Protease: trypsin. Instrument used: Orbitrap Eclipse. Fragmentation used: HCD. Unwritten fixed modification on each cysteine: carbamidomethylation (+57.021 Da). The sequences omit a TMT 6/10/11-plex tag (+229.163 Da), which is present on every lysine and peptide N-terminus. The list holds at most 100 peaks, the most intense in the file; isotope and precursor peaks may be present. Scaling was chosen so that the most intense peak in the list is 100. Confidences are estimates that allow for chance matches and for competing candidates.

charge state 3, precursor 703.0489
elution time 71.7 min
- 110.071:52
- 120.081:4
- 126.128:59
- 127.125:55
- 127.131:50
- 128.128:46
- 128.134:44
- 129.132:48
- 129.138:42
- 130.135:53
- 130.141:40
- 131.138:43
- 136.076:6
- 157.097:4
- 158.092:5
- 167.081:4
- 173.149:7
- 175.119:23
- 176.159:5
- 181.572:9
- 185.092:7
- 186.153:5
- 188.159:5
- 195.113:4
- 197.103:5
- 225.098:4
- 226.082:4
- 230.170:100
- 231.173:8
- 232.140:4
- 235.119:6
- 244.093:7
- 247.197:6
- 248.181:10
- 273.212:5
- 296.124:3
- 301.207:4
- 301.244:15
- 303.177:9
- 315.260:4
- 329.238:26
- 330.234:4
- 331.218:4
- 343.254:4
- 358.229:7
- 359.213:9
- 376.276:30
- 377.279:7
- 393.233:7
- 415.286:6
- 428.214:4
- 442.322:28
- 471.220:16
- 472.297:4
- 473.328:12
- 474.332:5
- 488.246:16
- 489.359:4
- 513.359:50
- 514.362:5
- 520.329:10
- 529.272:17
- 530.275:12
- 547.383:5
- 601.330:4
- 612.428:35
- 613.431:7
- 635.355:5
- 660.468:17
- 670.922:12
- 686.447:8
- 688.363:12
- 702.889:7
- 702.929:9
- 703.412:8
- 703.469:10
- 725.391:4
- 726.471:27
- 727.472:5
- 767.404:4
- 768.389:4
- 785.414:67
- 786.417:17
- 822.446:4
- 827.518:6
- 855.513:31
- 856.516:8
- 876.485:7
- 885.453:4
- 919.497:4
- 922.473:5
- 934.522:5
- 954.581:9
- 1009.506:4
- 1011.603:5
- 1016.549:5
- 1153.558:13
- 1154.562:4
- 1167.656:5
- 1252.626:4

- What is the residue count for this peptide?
  Residues: 18.

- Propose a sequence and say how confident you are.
  VIAVNEVGSSHPSLPSER (99%)

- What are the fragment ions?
  230.170 -> cleaved tag; 785.414 -> y7; 126.128 -> reporter; 127.125 -> reporter; 130.135 -> reporter; 110.071 -> Imm-H; 127.131 -> reporter; 513.359 -> b3; 129.132 -> reporter; 128.128 -> reporter; 128.134 -> reporter; 131.138 -> reporter; 129.138 -> reporter; 130.141 -> reporter; 612.428 -> b4; 855.513 -> b6; 442.322 -> b2; 726.471 -> b5; 329.238 -> b1; 175.119 -> y1; 786.417 -> y7 isotope; 488.246 -> y4; 471.220 -> y4-NH3; 301.244 -> a1; 1153.558 -> y11; 688.363 -> y6; 954.581 -> b7; 856.516 -> b6 isotope; 231.173 -> cleaved tag isotope; 185.092 -> internal PS; 613.431 -> b4 isotope; 244.093 -> internal NE; 827.518 -> a6; 235.119 -> internal HP; 197.103 -> internal SH-CO; 514.362 -> b3 isotope; 727.472 -> b5 isotope; 1011.603 -> b8; 158.092 -> y1-NH3; 922.473 -> y8; 1167.656 -> b10-H2O; 767.404 -> y7-H2O; 167.081 -> internal PS-H2O; 768.389 -> y7-NH3; 1154.562 -> y11 isotope; 225.098 -> internal SH; 157.097 -> internal VG; 601.330 -> y5; 1009.506 -> y9; 1252.626 -> y12; 226.082 -> internal NE-H2O

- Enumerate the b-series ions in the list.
  b1, b2, b3, b4, b5, b6, b7 and b8.

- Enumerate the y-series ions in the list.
  y1, y4, y5, y6, y7, y8, y9, y11 and y12.